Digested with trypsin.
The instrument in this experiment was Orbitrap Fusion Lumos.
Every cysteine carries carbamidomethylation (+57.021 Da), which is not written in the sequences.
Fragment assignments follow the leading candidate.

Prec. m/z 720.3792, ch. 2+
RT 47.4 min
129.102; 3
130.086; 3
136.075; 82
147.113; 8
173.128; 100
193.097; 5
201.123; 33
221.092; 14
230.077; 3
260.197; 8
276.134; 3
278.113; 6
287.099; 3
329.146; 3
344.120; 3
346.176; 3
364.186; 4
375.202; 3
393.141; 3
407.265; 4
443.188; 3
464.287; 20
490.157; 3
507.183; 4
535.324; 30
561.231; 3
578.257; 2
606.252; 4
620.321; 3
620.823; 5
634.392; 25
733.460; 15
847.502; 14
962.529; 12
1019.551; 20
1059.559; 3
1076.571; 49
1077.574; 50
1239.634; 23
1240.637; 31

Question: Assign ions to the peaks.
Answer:
  147.113 y1
  260.197 y2
  407.265 y3
  464.287 y4
  535.324 y5
  634.392 y6
  733.460 y7
  847.502 y8
  962.529 y9
  1019.551 y10
  1076.571 y11
  1239.634 y12
  620.321 y12²⁺
  201.123 b2
  364.186 b3
  129.102 y1-H2O
  130.086 y1-NH3
  346.176 b3-H2O
  173.128 a2
  193.097 internal-YG-CO
  221.092 internal-YG
  230.077 internal-N(deam)N
  276.134 internal-AGF
  278.113 internal-YGG
  287.099 internal-GN(deam)N
  329.146 internal-N(deam)NV
  344.120 internal-GGN(deam)N
  375.202 internal-VAGF
  393.141 internal-YGGN(deam)
  136.075 immonium Y
  1077.574 y11 iso1
  1240.637 y12 iso1

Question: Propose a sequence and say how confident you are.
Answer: SIYGGN(deam)NVVAGFIK
Conf.: 95%
Other candidates: nothing close